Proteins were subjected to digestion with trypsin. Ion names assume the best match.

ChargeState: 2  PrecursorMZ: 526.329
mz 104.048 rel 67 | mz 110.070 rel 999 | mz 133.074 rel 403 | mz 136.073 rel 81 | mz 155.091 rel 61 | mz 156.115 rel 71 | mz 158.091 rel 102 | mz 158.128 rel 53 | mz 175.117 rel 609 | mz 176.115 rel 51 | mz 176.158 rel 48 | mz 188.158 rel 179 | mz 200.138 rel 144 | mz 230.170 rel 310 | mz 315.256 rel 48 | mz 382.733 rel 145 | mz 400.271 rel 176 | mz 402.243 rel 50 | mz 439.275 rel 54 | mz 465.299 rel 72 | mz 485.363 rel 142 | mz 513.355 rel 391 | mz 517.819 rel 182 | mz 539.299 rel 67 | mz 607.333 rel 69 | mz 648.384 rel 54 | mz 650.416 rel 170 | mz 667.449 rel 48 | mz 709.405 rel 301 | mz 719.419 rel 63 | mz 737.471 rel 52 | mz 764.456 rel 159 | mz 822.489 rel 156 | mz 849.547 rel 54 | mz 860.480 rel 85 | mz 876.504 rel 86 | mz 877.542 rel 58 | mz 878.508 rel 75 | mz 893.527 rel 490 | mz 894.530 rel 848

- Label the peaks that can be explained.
  175.117 [y1], 402.243 [y3], 539.299 [y4], 709.405 [y6], 400.271 [b2], 513.355 [b3], 650.416 [b4], 764.456 [b5], 382.733 [b5^2], 877.542 [b6], 439.275 [b6^2], 158.091 [y1-NH3], 315.256 [a1], 485.363 [a3], 849.547 [a6], 517.819 [precursor-NH3^2], 110.070 [immonium H], 230.170 [cleaved tag]

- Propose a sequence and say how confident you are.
  [+229.1629]-LGLHNLR
Est. probability: 98%
Competing matches: -

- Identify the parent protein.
  ADP-ribosylation factor (HaLaN_30459, A0A6A0AFJ3, Haematococcus lacustris), residues 102 to 108 (not unique: other genes encoding it, 1).